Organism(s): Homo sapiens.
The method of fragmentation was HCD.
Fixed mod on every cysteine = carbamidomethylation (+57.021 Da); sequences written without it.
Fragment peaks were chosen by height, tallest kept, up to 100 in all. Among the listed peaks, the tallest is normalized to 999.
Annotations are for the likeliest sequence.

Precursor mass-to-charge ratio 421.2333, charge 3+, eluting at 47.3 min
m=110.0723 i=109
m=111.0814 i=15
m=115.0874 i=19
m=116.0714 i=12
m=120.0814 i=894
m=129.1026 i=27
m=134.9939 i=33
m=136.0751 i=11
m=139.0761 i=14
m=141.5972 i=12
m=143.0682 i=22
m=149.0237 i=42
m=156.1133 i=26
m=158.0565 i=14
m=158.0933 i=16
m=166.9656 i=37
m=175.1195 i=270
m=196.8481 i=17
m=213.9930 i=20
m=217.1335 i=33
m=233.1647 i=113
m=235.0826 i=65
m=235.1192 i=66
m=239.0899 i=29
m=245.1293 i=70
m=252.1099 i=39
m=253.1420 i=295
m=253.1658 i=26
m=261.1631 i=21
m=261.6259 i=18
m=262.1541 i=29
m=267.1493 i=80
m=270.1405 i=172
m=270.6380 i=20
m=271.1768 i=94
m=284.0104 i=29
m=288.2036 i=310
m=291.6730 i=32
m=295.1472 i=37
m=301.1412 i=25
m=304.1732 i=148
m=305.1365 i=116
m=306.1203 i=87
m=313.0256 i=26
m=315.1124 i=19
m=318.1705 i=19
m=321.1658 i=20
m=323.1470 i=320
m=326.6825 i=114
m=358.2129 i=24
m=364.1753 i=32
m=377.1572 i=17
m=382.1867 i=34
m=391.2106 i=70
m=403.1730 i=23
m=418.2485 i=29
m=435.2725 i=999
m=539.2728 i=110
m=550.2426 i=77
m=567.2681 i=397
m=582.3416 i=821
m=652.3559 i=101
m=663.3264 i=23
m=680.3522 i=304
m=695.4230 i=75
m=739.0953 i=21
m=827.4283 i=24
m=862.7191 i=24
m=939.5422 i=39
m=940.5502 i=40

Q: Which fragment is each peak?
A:
- y1 +R, 175.1195
- y2 +I, 288.2036
- y3 +F, 435.2725
- y4 +F, 582.3416
- y4 2+, 291.6730
- y5 +L, 695.4230
- y7 +PF, 939.5422
- b3 +ANH, 323.1470
- b5 +PF, 567.2681
- b6 +L, 680.3522
- b7 +F, 827.4283
- y2-NH3, 271.1768
- y3-NH3, 418.2485
- b3-H2O, 305.1365
- b3-NH3, 306.1203
- b4-NH3, 403.1730
- b5-NH3, 550.2426
- b6-NH3, 663.3264
- a2, 158.0933
- a5, 539.2728
- a6, 652.3559
- PF-CO internal, 217.1335
- HP internal, 235.1192
- PF internal, 245.1293
- NH internal, 252.1099
- FF-CO internal, 267.1493
- FF internal, 295.1472
- PFL internal, 358.2129
- HPF internal, 382.1867
- imm H, 110.0723
- imm F, 120.0814
- y7 isotope, 940.5502

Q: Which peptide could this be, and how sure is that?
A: ANHPFLFFIR
Certainty: 0.99

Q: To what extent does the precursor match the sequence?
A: Calculated m/z 421.2329 implies an error of +1.0 ppm.

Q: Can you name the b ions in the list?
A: b3, b5, b6 and b7.

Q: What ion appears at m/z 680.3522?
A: The annotation at m/z 680.3522 is b6, which stands for the first 6 residues (ANHPFL), charge 1+.